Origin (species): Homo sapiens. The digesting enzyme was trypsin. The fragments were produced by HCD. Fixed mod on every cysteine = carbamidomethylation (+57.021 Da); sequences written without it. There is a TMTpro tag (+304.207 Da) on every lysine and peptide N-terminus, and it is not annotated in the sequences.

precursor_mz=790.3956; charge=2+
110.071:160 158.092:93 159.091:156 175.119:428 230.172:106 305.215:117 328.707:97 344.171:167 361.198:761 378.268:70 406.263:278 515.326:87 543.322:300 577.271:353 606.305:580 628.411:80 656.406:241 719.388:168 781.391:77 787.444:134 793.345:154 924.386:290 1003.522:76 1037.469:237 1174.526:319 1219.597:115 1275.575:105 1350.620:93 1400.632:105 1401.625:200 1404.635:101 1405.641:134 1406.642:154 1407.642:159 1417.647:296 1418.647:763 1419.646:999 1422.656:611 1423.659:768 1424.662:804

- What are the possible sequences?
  {"THLMSESEWR": "99%"}

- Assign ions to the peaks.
  immonium H = 110.07, y1-NH3 = 158.09, immonium W = 159.09, y1 = 175.12, tag ion = 305.22, y2-NH3 = 344.17, y2 = 361.20, a1 = 378.27, b1 = 406.26, a2 = 515.33, b2 = 543.32, y4 = 577.27, a3 = 628.41, b3 = 656.41, prec-H2O(2+) = 781.39, b4 = 787.44, y6 = 793.35, y7 = 924.39, b6 = 1003.52, y8 = 1037.47, y9 = 1174.53, b8 = 1219.60

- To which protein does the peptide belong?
  Cyclin-dependent kinases regulatory subunit 1 (CKS1B, P61024), residues 35 to 44.

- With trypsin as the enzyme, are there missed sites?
  Count: 0.

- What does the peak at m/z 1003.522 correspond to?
  The annotation at m/z 1003.522 is b6, which stands for the first 6 residues (THLMSE), charge 1+.